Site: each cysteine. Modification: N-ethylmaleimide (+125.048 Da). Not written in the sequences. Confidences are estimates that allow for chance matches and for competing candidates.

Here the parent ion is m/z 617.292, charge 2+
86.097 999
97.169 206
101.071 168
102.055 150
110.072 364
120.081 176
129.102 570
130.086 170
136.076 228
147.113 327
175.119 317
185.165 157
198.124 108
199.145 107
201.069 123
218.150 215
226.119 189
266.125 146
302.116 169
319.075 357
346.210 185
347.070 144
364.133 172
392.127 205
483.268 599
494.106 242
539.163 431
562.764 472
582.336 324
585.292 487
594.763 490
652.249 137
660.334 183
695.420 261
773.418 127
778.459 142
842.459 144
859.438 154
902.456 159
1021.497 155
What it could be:
  CYM(ox)LVHQAK, probability 99%
Chemical formula: C54H84N14O15S2
Monoisotopic mass: 1232.5682 Da
Intensity explained: 61%
Bond coverage: 7 of 8
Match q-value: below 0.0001
Protein match: tRNA (cytosine(34)-C(5))-methyltransferase (Nsun2, Q9W4M9)
Position in protein: 222-230
Protein's organism: Drosophila melanogaster
Measured neutral mass: 1232.569 Da
Ions assigned: {"147.113": "y1+", "218.150": "y2+", "346.210": "y3+", "483.268": "y4+", "582.336": "y5+", "695.420": "y6+", "842.459": "y7+", "392.127": "b2+", "539.163": "b3+", "652.249": "b4+", "129.102": "y1-H2O+", "130.086": "y1-NH3+", "778.459": "y7-CH4SO+", "201.069": "a1+", "364.133": "a2+", "585.292": "parent-CH4SO++", "266.125": "HQ internal", "86.097": "immonium L/I", "101.071": "immonium Q", "110.072": "immonium H", "136.076": "immonium Y"}

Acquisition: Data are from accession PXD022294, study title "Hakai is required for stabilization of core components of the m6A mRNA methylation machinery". Sample organism: Drosophila melanogaster. Sample details: strain: S2R+; material: cells; genotype: control knockdown (lacZ dsRNA). The digest was prepared with trypsin. Measured on Q Exactive Plus (HCD).